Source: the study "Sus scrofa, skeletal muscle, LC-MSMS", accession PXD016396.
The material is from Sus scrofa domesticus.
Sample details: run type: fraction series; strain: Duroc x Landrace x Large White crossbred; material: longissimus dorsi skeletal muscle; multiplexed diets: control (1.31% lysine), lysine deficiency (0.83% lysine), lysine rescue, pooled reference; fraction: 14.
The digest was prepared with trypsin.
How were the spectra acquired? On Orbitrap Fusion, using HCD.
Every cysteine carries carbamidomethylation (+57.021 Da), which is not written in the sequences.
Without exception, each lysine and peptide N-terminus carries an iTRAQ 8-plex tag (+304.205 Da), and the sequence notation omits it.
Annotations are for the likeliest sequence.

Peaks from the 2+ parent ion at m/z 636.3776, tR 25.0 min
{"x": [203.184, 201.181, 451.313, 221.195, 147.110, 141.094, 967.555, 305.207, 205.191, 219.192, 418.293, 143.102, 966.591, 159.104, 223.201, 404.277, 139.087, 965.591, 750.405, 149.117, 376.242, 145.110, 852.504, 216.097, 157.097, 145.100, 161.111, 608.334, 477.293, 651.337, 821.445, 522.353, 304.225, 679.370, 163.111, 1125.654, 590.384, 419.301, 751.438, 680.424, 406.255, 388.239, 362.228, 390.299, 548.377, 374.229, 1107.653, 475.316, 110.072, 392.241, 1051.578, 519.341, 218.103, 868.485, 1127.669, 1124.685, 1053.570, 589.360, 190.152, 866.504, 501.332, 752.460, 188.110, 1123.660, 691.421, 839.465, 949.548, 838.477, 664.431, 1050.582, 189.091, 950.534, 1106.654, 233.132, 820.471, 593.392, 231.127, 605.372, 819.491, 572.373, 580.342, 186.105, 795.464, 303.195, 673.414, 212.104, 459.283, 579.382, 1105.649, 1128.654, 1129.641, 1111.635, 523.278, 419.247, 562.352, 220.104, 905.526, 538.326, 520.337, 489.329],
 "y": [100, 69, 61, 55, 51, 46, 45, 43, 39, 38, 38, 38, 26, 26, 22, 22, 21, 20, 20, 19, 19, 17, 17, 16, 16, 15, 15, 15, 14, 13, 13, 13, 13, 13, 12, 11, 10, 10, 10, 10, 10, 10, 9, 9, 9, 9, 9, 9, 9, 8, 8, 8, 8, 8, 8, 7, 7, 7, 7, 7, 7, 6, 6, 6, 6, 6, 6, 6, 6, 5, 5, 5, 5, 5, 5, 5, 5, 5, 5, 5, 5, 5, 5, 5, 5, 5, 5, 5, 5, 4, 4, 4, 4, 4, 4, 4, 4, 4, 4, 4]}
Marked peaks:
m/z 451.313: y1 +K
m/z 522.353: y2 +A
m/z 593.392: y3 +A
m/z 664.431: y4 +A
m/z 795.464: y5 +M
m/z 866.504: y6 +A
m/z 406.255: b1 +T
m/z 477.293: b2 +A
m/z 608.334: b3 +M
m/z 679.370: b4 +A
m/z 750.405: b5 +A
m/z 821.445: b6 +A
m/z 459.283: b2-H2O
m/z 580.342: a3
Suggested sequence: TAMAAAK - 90%
Modifications: only the fixed ones
Chemical formula: C41[13C]14H98N14[15N]2O15S
Calculated mass: 1270.7529 Da
Mass error: -9.6 ppm
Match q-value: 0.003